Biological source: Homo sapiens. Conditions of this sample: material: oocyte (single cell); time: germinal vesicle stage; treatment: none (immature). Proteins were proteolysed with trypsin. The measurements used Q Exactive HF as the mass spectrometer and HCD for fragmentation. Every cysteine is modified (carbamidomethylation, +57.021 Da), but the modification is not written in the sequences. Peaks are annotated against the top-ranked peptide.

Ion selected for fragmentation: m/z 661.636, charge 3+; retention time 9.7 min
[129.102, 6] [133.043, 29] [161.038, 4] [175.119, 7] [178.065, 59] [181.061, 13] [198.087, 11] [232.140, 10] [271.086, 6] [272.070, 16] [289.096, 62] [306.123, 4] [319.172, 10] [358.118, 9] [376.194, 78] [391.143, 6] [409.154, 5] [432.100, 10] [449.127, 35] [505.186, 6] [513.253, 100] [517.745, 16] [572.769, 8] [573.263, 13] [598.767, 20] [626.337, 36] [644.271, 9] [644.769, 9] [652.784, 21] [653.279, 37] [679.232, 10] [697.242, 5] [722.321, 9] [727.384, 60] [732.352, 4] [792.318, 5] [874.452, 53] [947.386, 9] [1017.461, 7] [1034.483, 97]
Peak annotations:
732.352,y7
722.321,b6
129.102,y1-H2O
1017.461,y10-H2O
Peptide candidates:
  RHSPEDPEATMTDQGPSK - 60%
Precursor neutral mass: 1981.886 Da